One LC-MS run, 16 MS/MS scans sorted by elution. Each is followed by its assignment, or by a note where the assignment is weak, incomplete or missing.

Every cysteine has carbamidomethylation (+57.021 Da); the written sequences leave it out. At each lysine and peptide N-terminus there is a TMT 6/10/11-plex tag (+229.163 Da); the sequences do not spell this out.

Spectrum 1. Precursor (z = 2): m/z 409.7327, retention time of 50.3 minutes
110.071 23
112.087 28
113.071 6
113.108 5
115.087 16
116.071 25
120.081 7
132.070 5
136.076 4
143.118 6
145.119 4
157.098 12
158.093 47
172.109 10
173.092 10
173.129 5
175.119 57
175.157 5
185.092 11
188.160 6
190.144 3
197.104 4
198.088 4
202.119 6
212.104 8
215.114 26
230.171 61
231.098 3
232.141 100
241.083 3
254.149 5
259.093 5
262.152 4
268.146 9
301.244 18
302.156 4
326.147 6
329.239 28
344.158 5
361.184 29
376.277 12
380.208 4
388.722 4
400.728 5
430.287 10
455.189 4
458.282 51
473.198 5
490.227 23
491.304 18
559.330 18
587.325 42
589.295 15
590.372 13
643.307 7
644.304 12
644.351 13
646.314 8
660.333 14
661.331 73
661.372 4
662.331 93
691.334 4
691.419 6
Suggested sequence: no peptide assigned

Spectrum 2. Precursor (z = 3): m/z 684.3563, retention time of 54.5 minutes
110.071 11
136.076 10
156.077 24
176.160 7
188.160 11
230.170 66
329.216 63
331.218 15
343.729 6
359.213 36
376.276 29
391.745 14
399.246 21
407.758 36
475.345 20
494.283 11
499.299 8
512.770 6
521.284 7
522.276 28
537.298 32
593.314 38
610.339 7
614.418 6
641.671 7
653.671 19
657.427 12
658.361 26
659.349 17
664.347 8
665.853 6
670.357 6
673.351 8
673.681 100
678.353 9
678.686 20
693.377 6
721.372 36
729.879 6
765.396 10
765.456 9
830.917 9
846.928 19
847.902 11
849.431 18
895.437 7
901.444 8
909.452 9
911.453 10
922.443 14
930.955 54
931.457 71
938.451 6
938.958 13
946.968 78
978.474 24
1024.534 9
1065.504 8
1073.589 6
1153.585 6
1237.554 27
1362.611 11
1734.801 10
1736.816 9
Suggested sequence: unassigned

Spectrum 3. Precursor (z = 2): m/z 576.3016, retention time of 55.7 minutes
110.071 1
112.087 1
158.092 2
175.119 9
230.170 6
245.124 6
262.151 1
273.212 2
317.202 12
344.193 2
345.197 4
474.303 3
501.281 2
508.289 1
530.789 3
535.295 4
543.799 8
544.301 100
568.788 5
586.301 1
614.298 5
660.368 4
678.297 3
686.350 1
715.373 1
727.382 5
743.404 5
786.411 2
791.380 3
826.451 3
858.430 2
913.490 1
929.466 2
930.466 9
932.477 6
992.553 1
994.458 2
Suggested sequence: DM(ox)GELVSR, secure
What each peak is: 175.119 = y1+, 262.151 = y2+, 474.303 = y4+, 660.368 = y6+, 345.197 = b1+, 678.297 = b4+, 791.380 = b5+, 158.092 = y1-NH3+, 245.124 = y2-NH3+, 344.193 = y3-NH3+, 743.404 = y7-CH4SO+, 614.298 = b4-CH4SO+, 727.382 = b5-CH4SO+, 826.451 = b6-CH4SO+, 913.490 = b7-CH4SO+, 317.202 = a1+, 544.301 = parent-CH4SO++, 112.087 = Imm-R-NH3, 230.170 = whole tag

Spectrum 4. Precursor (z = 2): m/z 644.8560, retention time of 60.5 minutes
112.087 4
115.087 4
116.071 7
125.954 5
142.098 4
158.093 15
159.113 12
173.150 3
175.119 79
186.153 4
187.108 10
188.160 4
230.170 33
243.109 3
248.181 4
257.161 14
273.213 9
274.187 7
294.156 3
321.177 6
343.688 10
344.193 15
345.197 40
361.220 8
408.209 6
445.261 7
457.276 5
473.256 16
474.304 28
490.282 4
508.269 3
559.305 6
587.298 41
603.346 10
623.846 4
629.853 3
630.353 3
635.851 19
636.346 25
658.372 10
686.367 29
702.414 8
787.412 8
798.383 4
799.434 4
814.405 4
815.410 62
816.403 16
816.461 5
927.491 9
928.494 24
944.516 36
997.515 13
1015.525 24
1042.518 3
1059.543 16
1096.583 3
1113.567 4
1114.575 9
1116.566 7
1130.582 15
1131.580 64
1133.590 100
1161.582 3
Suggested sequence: DQNVELSVR, secure
What each peak is: 175.119 = y1+, 274.187 = y2+, 361.220 = y3+, 474.304 = y4+, 603.346 = y5+, 702.414 = y6+, 816.461 = y7+, 944.516 = y8+, 345.197 = b1+, 473.256 = b2+, 587.298 = b3+, 686.367 = b4+, 815.410 = b5+, 928.494 = b6+, 1015.525 = b7+, 158.093 = y1-NH3+, 257.161 = y2-NH3+, 344.193 = y3-NH3+, 457.276 = y4-NH3+, 799.434 = y7-NH3+, 927.491 = y8-NH3+, 798.383 = b5-NH3+, 997.515 = b7-H2O+, 1096.583 = b8-H2O+, 445.261 = a2+, 559.305 = a3+, 658.372 = a4+, 787.412 = a5+, 635.851 = parent-H2O++, 636.346 = parent-NH3++, 159.113 = int(SV-CO), 187.108 = int(SV), 243.109 = int(QN), 112.087 = Imm-R-NH3, 230.170 = whole tag, 816.403 = b5+ isotope

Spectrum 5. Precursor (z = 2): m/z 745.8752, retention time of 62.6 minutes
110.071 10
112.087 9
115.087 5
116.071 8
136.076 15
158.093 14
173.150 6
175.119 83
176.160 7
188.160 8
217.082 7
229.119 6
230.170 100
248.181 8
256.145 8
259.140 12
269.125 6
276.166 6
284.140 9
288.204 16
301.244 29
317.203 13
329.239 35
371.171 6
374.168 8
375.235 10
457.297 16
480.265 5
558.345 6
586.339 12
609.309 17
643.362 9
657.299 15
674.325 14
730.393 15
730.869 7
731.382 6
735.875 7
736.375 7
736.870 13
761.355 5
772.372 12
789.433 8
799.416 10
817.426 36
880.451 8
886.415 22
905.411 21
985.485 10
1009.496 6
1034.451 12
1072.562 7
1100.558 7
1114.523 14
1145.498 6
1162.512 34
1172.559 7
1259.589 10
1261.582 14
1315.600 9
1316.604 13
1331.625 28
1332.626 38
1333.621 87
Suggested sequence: VQEGSSPWSER, secure
What each peak is: 175.119 = y1+, 674.325 = y5+, 761.355 = y6+, 905.411 = y8+, 1034.451 = y9+, 1162.512 = y10+, 329.239 = b1+, 457.297 = b2+, 586.339 = b3+, 643.362 = b4+, 730.393 = b5+, 817.426 = b6+, 1100.558 = b8+, 158.093 = y1-NH3+, 374.168 = y3-NH3+, 657.299 = y5-NH3+, 799.416 = b6-H2O+, 301.244 = a1+, 558.345 = a3+, 789.433 = a6+, 1072.562 = a8+, 736.870 = parent-H2O++, 217.082 = int(SE), 256.145 = int(PW-CO), 284.140 = int(PW), 371.171 = int(SPW), 112.087 = Imm-R-NH3, 230.170 = whole tag

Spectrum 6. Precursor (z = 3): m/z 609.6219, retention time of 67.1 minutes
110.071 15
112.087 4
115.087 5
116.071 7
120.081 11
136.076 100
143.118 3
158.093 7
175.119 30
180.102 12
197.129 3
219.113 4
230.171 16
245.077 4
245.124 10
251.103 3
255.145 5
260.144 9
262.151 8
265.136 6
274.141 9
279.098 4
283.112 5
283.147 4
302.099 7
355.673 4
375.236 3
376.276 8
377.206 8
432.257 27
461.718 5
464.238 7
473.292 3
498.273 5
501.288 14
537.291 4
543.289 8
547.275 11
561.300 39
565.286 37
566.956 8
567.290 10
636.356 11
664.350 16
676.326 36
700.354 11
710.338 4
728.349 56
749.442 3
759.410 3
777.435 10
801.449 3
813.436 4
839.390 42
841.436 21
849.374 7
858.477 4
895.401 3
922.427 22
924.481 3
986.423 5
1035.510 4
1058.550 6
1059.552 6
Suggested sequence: M(ox)STYLM(ox)YDEGLSR, secure
What each peak is: 175.119 = y1+, 262.151 = y2+, 375.236 = y3+, 432.257 = y4+, 561.300 = y5+, 676.326 = y6+, 839.390 = y7+, 986.423 = y8+, 377.206 = b1+, 464.238 = b2+, 565.286 = b3+, 728.349 = b4+, 841.436 = b5+, 158.093 = y1-NH3+, 245.124 = y2-NH3+, 543.289 = y5-H2O+, 922.427 = y8-CH4SO+, 1035.510 = y9-CH4SO+, 501.288 = b3-CH4SO+, 547.275 = b3-H2O+, 664.350 = b4-CH4SO+, 710.338 = b4-H2O+, 777.435 = b5-CH4SO+, 924.481 = b6-CH4SO+, 537.291 = a3+, 700.354 = a4+, 813.436 = a5+, 245.077 = int(DE), 251.103 = int(YD-CO), 279.098 = int(YD), 302.099 = int(DEG), 112.087 = Imm-R-NH3, 136.076 = Imm-Y, 230.171 = whole tag

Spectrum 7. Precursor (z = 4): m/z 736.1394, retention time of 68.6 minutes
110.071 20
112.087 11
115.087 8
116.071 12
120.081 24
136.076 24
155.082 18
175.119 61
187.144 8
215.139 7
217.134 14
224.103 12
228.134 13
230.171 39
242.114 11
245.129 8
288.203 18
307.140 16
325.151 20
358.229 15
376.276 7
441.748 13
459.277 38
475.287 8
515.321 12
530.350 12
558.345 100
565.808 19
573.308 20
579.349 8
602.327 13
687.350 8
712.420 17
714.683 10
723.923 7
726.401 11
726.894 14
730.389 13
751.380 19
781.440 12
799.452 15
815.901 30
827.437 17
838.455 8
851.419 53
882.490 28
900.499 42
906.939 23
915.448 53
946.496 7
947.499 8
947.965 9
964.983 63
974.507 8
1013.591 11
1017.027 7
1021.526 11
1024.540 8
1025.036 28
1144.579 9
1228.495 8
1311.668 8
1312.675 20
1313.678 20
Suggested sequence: no peptide assigned

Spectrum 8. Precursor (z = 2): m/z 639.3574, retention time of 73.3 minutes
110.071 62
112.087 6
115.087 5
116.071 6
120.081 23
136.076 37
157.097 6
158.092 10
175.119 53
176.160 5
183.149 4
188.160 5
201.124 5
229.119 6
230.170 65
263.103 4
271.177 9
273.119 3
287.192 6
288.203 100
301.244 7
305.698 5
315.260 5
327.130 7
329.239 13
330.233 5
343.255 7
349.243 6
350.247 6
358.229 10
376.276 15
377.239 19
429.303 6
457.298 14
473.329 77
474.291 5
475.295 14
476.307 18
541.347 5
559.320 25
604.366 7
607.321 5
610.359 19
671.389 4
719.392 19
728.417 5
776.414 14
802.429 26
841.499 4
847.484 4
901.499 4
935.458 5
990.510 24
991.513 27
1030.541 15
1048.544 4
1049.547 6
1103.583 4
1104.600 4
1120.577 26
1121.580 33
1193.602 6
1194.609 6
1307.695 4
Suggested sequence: LQAEGLFDR, probable
What each peak is: 175.119 = y1+, 607.321 = y5+, 935.458 = y8+, 343.255 = b1+, 671.389 = b4+, 728.417 = b5+, 841.499 = b6+, 1103.583 = b8+, 158.092 = y1-NH3+, 273.119 = y2-NH3+, 315.260 = a1+, 112.087 = Imm-R-NH3, 120.081 = Imm-F, 230.170 = whole tag, 1104.600 = b8+ isotope

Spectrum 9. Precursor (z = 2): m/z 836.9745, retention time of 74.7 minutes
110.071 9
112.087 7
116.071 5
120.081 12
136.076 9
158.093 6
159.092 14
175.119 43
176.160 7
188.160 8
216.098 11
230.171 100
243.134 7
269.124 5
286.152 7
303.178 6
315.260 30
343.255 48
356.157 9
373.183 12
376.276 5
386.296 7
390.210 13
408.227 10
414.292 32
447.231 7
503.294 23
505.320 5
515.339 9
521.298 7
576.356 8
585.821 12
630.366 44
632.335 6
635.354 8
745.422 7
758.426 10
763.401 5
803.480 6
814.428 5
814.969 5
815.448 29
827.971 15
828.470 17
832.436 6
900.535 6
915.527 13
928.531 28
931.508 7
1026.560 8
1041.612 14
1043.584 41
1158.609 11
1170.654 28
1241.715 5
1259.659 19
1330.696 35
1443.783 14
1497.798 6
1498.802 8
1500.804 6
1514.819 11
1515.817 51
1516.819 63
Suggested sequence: LATDQGLLEISQR, secure
What each peak is: 175.119 = y1+, 303.178 = y2+, 390.210 = y3+, 503.294 = y4+, 632.335 = y5+, 745.422 = y6+, 915.527 = y8+, 1043.584 = y9+, 1158.609 = y10+, 1259.659 = y11+, 1330.696 = y12+, 343.255 = b1+, 414.292 = b2+, 515.339 = b3+, 630.366 = b4+, 758.426 = b5+, 815.448 = b6+, 928.531 = b7+, 1041.612 = b8+, 1170.654 = b9+, 158.093 = y1-NH3+, 286.152 = y2-NH3+, 373.183 = y3-NH3+, 1026.560 = y9-NH3+, 315.260 = a1+, 386.296 = a2+, 900.535 = a7+, 827.971 = parent-H2O++, 828.470 = parent-NH3++, 216.098 = int(SQ), 243.134 = int(LE), 112.087 = Imm-R-NH3, 230.171 = whole tag
Probably co-isolated: NQTTGTVFGGGSDVGVNLAEK [z=3] - 376.276 = y1+, 505.320 = y2+, 576.356 = y3+, 803.480 = y5+, 832.436 = b6+, 931.508 = b7+

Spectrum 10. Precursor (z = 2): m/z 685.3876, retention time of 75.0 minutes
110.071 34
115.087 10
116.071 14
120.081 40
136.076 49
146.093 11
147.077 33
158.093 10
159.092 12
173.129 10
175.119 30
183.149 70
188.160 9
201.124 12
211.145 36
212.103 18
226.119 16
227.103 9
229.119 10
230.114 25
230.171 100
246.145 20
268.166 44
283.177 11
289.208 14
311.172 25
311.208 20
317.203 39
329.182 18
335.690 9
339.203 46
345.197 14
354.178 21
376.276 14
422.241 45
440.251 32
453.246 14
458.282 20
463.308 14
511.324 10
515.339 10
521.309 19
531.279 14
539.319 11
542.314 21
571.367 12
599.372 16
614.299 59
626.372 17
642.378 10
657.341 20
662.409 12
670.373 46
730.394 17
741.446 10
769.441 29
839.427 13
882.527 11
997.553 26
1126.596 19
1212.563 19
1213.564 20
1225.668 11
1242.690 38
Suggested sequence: no reliable match

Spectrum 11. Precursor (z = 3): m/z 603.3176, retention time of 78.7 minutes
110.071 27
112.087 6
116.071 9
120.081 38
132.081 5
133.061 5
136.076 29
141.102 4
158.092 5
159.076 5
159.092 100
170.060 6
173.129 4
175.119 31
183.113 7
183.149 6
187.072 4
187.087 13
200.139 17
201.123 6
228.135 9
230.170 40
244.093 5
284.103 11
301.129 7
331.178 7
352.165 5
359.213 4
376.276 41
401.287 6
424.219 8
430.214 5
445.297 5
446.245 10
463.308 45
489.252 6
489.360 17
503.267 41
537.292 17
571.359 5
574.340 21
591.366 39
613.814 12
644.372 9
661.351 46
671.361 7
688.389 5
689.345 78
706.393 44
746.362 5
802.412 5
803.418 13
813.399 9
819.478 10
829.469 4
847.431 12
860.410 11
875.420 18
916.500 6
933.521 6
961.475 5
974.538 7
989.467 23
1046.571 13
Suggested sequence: SEGWWNLDQSK, secure
What each peak is: 376.276 = y1+, 463.308 = y2+, 591.366 = y3+, 706.393 = y4+, 819.478 = y5+, 933.521 = y6+, 446.245 = b2+, 503.267 = b3+, 689.345 = b4+, 875.420 = b5+, 989.467 = b6+, 445.297 = y2-H2O+, 574.340 = y3-NH3+, 688.389 = y4-H2O+, 916.500 = y6-NH3+, 661.351 = a4+, 847.431 = a5+, 961.475 = a6+, 159.076 = int(EG-CO), 187.072 = int(EG), 200.139 = int(NL-CO), 228.135 = int(NL), 244.093 = int(DQ), 301.129 = int(WN), 159.092 = Imm-W, 230.170 = whole tag

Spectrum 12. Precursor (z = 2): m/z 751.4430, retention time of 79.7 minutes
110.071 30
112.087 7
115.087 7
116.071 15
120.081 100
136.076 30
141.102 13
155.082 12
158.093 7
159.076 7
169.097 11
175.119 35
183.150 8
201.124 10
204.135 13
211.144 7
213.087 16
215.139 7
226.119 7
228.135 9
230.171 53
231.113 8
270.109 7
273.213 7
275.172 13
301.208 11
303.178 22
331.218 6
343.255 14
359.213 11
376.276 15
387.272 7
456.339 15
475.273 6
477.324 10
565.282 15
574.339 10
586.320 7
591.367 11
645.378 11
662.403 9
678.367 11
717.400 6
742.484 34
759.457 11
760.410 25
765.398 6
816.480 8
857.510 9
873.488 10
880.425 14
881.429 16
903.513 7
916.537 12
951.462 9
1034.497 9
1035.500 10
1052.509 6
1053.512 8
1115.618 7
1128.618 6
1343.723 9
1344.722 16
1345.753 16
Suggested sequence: SLRRDSGNVIR, favoured
What each peak is: 175.119 = y1+, 387.272 = y3+, 645.378 = y6+, 760.410 = y7+, 742.484 = b4+, 857.510 = b5+, 1115.618 = b8+, 158.093 = y1-NH3+, 112.087 = Imm-R-NH3, 230.171 = whole tag

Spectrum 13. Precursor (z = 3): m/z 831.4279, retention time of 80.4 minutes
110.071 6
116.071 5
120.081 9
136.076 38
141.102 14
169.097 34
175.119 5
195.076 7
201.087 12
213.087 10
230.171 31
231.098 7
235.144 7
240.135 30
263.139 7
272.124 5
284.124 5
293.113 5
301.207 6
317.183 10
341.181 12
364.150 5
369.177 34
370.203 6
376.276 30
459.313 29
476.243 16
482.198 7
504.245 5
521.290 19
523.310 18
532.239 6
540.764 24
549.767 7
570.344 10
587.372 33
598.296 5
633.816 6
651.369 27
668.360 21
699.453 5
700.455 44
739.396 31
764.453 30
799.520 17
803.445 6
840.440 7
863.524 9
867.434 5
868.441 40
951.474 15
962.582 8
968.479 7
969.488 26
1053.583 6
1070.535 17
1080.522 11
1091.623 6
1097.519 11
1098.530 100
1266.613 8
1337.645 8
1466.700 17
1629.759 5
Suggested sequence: YQFAETEPAAEYVLQM(ox)K, secure
What each peak is: 376.276 = y1+, 523.310 = y2+, 651.369 = y3+, 764.453 = y4+, 863.524 = y5+, 521.290 = b2+, 668.360 = b3+, 739.396 = b4+, 868.441 = b5+, 969.488 = b6+, 1098.530 = b7+, 1266.613 = b9+, 1337.645 = b10+, 1466.700 = b11+, 1629.759 = b12+, 459.313 = y2-CH4SO+, 587.372 = y3-CH4SO+, 700.455 = y4-CH4SO+, 799.520 = y5-CH4SO+, 962.582 = y6-CH4SO+, 1091.623 = y7-CH4SO+, 951.474 = b6-H2O+, 1080.522 = b7-H2O+, 840.440 = a5+, 1070.535 = a7+, 141.102 = int(PA-CO), 169.097 = int(PA), 201.087 = int(AE), 213.087 = int(ET-H2O), 231.098 = int(ET), 235.144 = int(YV-CO), 240.135 = int(PAA), 263.139 = int(YV), 272.124 = int(AAE), 293.113 = int(EY), 364.150 = int(AEY), 369.177 = int(EPAA), 532.239 = int(PAAEY), 120.081 = Imm-F, 136.076 = Imm-Y, 230.171 = whole tag

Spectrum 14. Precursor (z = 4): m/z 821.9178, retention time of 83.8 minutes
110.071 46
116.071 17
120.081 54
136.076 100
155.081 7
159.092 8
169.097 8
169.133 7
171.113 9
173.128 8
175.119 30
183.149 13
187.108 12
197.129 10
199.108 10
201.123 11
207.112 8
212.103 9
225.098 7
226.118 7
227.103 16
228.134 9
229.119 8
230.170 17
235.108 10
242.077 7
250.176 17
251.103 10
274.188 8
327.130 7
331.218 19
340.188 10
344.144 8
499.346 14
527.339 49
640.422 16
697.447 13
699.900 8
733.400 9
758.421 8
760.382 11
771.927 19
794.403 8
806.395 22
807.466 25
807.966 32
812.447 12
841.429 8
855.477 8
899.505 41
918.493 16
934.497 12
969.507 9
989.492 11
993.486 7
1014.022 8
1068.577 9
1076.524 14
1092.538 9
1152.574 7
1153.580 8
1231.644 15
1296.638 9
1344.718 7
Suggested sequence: no confident match

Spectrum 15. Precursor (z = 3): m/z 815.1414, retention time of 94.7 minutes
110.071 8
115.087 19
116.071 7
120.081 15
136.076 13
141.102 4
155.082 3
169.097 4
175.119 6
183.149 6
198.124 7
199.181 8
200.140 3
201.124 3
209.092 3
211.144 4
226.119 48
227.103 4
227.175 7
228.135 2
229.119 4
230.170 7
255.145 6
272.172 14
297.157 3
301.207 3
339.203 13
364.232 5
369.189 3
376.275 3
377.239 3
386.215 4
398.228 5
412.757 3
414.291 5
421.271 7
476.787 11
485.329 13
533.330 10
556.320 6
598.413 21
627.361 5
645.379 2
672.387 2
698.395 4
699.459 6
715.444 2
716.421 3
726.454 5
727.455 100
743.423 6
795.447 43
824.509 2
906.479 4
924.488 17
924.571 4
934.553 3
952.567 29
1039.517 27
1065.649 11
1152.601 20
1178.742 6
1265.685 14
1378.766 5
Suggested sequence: ALALEPQLLLLDEPAAGLNPR, secure
What each peak is: 175.119 = y1+, 272.172 = y2+, 386.215 = y3+, 556.320 = y5+, 627.361 = y6+, 698.395 = y7+, 795.447 = y8+, 398.228 = y8++, 924.488 = y9+, 1039.517 = y10+, 1152.601 = y11+, 1265.685 = y12+, 1378.766 = y13+, 301.207 = b1+, 414.291 = b2+, 485.329 = b3+, 598.413 = b4+, 727.455 = b5+, 824.509 = b6+, 952.567 = b7+, 1065.649 = b8+, 1178.742 = b9+, 255.145 = y2-NH3+, 369.189 = y3-NH3+, 906.479 = y9-H2O+, 934.553 = b7-H2O+, 699.459 = a5+, 924.571 = a7+, 141.102 = int(PA-CO), 169.097 = int(PA), 198.124 = int(PQ-CO), 199.181 = int(LL-CO), 200.140 = int(LN-CO), 201.124 = int(LD-CO), 209.092 = int(EP-H2O), 226.119 = int(PQ), 227.103 = int(EP), 227.175 = int(LL), 228.135 = int(LN), 229.119 = int(LD), 297.157 = int(PAAG), 339.203 = int(PQL), 230.170 = whole tag

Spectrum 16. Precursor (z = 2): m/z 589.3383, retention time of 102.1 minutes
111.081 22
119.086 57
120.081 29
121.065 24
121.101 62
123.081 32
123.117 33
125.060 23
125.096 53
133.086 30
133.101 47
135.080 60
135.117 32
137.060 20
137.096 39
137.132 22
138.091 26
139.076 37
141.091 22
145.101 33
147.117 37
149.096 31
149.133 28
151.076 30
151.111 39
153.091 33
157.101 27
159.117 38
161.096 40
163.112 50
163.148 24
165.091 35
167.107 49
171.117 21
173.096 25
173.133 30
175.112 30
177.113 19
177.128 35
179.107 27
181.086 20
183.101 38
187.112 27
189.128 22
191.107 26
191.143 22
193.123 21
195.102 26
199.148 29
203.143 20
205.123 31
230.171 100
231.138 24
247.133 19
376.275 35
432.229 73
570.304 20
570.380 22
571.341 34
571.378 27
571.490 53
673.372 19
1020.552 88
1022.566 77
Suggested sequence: no confident match

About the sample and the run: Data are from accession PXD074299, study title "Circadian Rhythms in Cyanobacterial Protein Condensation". The sample comes from Synechococcus elongatus PCC 7942 = FACHB-805. The study asks how the circadian clock controls glycogen metabolism in the cyanobacterium Synechococcus elongatus PCC 7942, focusing on rhythmic condensation of glycogen synthase GlgA. Cells collected at dawn and dusk were separated into insoluble pellet and soluble supernatant fractions, and their proteomes were compared by TMT-labelled quantitative proteomics. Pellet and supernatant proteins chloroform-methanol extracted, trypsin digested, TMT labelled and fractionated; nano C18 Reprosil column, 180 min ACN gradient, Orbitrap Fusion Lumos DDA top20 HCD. Experimental condition: strain: PCC 7942; time: dawn; extract: insoluble pellet fraction. The proteins were cleaved with trypsin. Fragmentation: HCD; instrument: Orbitrap Fusion Lumos.